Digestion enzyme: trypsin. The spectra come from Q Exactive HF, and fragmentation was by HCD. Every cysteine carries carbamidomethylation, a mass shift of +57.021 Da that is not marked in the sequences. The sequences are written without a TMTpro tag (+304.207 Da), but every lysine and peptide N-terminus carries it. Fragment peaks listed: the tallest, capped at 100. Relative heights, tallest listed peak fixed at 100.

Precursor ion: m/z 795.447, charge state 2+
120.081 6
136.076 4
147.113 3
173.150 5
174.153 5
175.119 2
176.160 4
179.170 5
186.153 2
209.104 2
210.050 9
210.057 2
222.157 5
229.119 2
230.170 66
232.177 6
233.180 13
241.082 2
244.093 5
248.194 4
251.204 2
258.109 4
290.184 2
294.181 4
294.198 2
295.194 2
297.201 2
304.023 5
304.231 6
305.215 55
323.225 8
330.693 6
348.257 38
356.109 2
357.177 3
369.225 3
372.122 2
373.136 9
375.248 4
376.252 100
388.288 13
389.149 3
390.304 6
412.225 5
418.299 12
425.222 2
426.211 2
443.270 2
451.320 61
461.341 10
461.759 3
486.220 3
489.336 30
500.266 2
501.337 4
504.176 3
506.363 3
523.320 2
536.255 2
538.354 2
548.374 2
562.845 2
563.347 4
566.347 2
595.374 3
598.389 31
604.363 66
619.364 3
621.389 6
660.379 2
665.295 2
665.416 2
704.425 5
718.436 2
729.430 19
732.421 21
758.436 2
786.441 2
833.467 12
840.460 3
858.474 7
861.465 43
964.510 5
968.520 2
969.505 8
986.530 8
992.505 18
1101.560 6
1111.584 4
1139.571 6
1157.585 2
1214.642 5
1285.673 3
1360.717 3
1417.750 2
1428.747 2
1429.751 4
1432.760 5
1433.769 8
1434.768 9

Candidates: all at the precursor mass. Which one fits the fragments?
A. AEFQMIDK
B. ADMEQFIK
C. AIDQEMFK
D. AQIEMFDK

C. Matched fragment ions of the b and y series: 5 for A, 4 for B, 14 for C and 5 for D.

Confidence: firm
What each peak is:
m/z 451.320: y1+
m/z 598.389: y2+
m/z 729.430: y3+
m/z 858.474: y4+
m/z 986.530: y5+
m/z 1101.560: y6+
m/z 1214.642: y7+
m/z 376.252: b1+
m/z 489.336: b2+
m/z 604.363: b3+
m/z 732.421: b4+
m/z 861.465: b5+
m/z 992.505: b6+
m/z 1139.571: b7+
m/z 840.460: y4-H2O+
m/z 968.520: y5-H2O+
m/z 969.505: y5-NH3+
m/z 348.257: a1+
m/z 461.341: a2+
m/z 704.425: a4+
m/z 833.467: a5+
m/z 964.510: a6+
m/z 1111.584: a7+
m/z 786.441: parent-H2O++
m/z 229.119: internal ID
m/z 244.093: internal DQ
m/z 258.109: internal QE
m/z 357.177: internal IDQ
m/z 373.136: internal DQE
m/z 389.149: internal QEM
m/z 486.220: internal IDQE
m/z 504.176: internal DQEM
m/z 120.081: immonium F
m/z 305.215: cleaved tag